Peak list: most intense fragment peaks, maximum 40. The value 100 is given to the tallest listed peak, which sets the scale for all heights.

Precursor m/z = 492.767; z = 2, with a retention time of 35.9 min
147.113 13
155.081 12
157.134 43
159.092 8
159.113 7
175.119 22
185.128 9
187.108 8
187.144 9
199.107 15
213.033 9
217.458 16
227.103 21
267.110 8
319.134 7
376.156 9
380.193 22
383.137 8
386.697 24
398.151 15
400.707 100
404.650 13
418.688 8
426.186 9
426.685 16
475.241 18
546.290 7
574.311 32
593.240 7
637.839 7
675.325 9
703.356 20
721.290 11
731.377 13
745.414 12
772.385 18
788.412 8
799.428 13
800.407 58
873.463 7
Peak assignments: {"175.12": "y1", "475.24": "y3", "574.31": "y4", "703.36": "y5", "800.41": "y6", "400.71": "y6^2+", "185.13": "b2", "157.13": "a2", "199.11": "internal-PE-CO", "227.10": "internal-PE"}
Assignment: ALPEVHYR
Assignment confidence: almost certain
Mods: none; Theoretical neutral mass: 983.5189 Da; Intensity explained: 50%; Bonds covered: 5 of 7; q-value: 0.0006; Source protein: Galactose-1-phosphate uridylyltransferase (GALT, A0AAF6DM13); Species: Bos taurus; Measured neutral mass: 983.519 Da; Order not fixed by the main ion series: A1-L2, H6-Y7

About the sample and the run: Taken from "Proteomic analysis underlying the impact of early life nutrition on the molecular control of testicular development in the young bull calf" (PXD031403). In terms of species, the sample is from Bos taurus. The sample: material: testes parenchyma. Proteins were proteolysed with trypsin. Tandem mass spectra were obtained on Q Exactive by means of HCD fragmentation.